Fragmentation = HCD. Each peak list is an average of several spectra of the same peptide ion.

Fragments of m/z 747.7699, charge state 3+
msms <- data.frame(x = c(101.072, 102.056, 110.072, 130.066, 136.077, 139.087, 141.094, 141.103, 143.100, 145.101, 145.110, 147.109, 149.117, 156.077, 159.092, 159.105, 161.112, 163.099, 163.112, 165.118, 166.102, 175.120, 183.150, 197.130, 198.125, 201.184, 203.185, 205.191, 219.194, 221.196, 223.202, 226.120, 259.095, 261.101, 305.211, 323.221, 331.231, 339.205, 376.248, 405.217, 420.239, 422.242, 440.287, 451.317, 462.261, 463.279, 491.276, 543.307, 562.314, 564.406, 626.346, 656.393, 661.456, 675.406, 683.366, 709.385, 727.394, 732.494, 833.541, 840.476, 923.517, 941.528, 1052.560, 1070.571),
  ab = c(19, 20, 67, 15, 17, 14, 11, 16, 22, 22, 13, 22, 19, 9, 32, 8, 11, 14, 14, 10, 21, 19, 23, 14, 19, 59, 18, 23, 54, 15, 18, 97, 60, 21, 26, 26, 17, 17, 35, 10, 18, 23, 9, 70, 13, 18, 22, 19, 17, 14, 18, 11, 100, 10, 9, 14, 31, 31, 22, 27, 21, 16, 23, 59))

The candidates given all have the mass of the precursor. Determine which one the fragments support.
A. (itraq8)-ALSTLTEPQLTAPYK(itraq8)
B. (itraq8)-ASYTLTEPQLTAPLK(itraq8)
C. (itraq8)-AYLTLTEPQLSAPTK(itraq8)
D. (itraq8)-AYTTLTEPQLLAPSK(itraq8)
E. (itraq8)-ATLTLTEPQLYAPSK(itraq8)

Selected: B, (itraq8)-ASYTLTEPQLTAPLK(itraq8). Matched b and y ions per candidate: 2 for A, 13 for B, 2 for C, 2 for D and 2 for E.

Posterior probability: 99%
Peak labels:
ion	m/z
imm(Q)	101.07
imm(E)	102.06
imm(Y)	136.08
cleaved tag	305.21
y3++	331.23
int(PQL)	339.21
b1	376.25
y1	451.32
b2	463.28
y2	564.41
b3	626.35
y3	661.46
b4-H2O	709.39
b4	727.39
y4	732.49
y5	833.54
b5	840.48
b6-H2O	923.52
b6	941.53
b7-H2O	1052.56
b7	1070.57